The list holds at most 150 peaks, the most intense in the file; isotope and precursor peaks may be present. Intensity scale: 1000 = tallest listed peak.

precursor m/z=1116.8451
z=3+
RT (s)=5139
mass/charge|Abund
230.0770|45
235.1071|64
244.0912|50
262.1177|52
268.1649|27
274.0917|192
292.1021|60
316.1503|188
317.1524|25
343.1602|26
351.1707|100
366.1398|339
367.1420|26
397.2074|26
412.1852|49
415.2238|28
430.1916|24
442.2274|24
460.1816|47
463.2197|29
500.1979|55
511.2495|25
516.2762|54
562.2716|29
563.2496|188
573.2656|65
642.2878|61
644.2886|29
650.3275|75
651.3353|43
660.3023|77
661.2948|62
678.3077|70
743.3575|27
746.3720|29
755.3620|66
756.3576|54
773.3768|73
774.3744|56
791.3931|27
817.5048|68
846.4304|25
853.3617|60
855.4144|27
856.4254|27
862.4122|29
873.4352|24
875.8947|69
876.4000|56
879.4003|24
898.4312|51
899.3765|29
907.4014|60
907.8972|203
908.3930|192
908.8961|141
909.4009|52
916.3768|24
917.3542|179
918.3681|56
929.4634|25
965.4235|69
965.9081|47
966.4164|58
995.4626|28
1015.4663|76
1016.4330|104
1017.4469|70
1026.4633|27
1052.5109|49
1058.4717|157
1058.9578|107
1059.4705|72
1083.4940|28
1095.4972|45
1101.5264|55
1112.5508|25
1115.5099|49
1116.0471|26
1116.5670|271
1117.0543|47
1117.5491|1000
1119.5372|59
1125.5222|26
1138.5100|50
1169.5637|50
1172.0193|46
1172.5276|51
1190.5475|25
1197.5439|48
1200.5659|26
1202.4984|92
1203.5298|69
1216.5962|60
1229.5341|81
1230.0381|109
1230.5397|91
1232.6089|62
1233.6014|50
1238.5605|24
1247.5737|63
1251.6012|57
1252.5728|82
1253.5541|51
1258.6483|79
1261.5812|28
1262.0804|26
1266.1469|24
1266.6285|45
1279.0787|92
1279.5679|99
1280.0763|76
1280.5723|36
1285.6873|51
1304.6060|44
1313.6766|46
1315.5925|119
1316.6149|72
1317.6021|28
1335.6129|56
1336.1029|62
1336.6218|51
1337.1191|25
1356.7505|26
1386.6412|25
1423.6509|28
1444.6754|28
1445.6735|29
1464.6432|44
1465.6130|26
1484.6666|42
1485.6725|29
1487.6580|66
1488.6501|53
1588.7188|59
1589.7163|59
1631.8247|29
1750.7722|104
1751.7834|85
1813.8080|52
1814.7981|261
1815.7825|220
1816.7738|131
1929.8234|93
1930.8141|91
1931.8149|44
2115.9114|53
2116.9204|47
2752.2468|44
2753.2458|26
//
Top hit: SLDFNTLVDNISVDPETGDLWVGC[+57.0215]HPN[+0.9840]GM[+15.9949]K with an M+1 precursor
Match probability: 0.90
Chemical formula: C144H219N37O51S2 | Bonds covered: 18 of 29 | Neutral mass: 3347.513 Da (M+1 peak)
Fragment assignments: 351.1707 y3; 563.2496 y5; 917.3542 y8; 1016.4330 y9; 1202.4984 y10; 1315.5925 y11; 1487.6580 y13; 1588.7188 y14; 1814.7981 y16; 907.8972 y16^2+; 1929.8234 y17; 965.4235 y17^2+; 2115.9114 y19; 1058.4717 y19^2+; 1172.0193 y21^2+; 1229.5341 y22^2+; 1279.0787 y23^2+; 1335.6129 y24^2+; 316.1503 b3; 463.2197 b4; 678.3077 b6; 791.3931 b7; 1119.5372 b10; 1232.6089 b11; 853.3617 y8-64; 500.1979 y9-17^2+; 1138.5100 y10-64; 1251.6012 y11-64; 1423.6509 y13-64; 875.8947 y16-64^2+; 899.3765 y16-17^2+; 1026.4633 y19-64^2+; 1197.5439 y22-64^2+; 660.3023 b6-18; 661.2948 b6-17; 773.3768 b7-18; 873.4352 b8-17; 1101.5264 b10-18; 230.0770 DN internal; 262.1177 FN internal; 343.1602 DNI internal; 430.1916 DNIS internal; 442.2274 LVDN internal; 317.1524 b3 iso1; 774.3744 b7-18 iso1; 876.4000 y16-64^2+ iso1; 908.3930 y16^2+ iso1; 908.8961 y16^2+ iso2; 909.4009 y16^2+ iso3; 1172.5276 y21^2+ iso1; 1230.0381 y22^2+ iso1; 1230.5397 y22^2+ iso2; 1233.6014 b11 iso1; 1336.1029 y24^2+ iso1; 1488.6501 y13 iso1; 1589.7163 y14 iso1; 1930.8141 y17 iso1; 1931.8149 y17 iso2; 2116.9204 y19 iso1

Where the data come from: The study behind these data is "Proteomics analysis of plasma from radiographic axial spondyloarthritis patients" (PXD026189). The sample comes from Homo sapiens. The sample: material: depleted plasma; treatment: adalimumab; clinical group: axial spondyloarthritis, non-responder. Cleaved with trypsin. MS/MS acquired on Q Exactive HF.